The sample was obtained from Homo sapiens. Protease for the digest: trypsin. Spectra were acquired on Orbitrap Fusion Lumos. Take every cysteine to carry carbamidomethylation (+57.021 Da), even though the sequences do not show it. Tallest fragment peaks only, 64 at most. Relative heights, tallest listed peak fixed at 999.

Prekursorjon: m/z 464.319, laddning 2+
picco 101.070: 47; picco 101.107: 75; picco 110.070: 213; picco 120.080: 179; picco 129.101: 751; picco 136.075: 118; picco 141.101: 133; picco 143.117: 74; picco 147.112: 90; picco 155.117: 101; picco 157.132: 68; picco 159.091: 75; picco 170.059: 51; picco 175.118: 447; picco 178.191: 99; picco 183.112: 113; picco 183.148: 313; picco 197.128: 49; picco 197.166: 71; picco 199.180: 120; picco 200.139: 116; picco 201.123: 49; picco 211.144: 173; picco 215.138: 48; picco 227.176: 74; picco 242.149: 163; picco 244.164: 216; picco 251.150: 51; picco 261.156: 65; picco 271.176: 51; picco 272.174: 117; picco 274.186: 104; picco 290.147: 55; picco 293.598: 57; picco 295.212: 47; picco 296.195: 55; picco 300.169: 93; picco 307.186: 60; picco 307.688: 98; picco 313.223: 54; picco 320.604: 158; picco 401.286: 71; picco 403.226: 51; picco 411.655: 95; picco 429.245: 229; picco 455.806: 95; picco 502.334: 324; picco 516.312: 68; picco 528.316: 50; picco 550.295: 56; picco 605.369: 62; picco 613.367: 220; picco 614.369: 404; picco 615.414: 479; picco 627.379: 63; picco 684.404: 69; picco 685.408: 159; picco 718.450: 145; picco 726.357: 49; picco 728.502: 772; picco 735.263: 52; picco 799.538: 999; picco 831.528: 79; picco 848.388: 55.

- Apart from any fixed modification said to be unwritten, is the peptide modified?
  No.

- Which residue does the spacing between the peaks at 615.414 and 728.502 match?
  The spacing of 113.088 matches leucine or isoleucine (L/I), whose residue mass is 113.084.

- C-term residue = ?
  R, that is, arginine.

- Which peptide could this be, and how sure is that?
  KAILTLLR
ID confidence: 0.99

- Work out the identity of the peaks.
  y7 = 799.538, y6 = 728.502, y5 = 615.414, y1 = 175.118, y4 = 502.334, b2 = 200.139, b2-NH3 = 183.112, precursor-NH3^2 = 455.806, a1 = 101.107, y3 = 401.286, b3-NH3 = 296.195, b3 = 313.223, y2-NH3 = 271.176, b3-H2O = 295.212
Looks chimeric with: AGLAPLEVR [z=2] - b3 = 242.149, y2 = 274.186, y3 = 403.226, y4 = 516.312, y5 = 613.367, y6 = 684.404